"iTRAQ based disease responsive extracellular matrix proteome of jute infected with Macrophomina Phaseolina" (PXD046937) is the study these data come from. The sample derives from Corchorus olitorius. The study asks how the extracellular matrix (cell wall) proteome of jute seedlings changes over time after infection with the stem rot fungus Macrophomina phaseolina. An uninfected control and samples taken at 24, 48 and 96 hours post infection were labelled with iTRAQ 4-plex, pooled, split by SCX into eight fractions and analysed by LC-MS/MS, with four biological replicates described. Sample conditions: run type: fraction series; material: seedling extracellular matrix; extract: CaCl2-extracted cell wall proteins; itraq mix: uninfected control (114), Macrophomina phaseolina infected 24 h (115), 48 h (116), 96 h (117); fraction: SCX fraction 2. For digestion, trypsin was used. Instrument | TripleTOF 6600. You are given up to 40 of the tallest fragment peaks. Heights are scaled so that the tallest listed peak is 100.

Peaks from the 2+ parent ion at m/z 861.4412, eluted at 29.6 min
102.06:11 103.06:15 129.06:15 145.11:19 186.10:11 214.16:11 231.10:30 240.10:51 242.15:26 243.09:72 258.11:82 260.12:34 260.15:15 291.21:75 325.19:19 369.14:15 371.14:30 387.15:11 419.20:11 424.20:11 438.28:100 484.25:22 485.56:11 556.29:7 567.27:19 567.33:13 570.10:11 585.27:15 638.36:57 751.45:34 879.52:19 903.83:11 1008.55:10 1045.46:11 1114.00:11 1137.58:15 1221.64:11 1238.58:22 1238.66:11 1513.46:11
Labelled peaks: y1+ +K(itraq4) 291.21, y2+ +F 438.28, y3+ +E 567.33, y4+ +A 638.36, y5+ +I 751.45, y6+ +Q 879.52, y7+ +E 1008.55, y8+ +E 1137.58, y9+ +T 1238.66, b4+ 484.25, b5-H2O+ 567.27, internal EEQ 387.15, imm(E) 102.06
Candidates, best first:
- (ac)-AEQLTEEQIAEFK(itraq4)	confident, 99%
Calculated mass: 1720.8641 Da | Bond coverage: 9 of 12 | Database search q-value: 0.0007 | Protein's organism: Corchorus olitorius | Neutral mass: 1720.868 Da | Order not fixed by the main ion series: A1-L4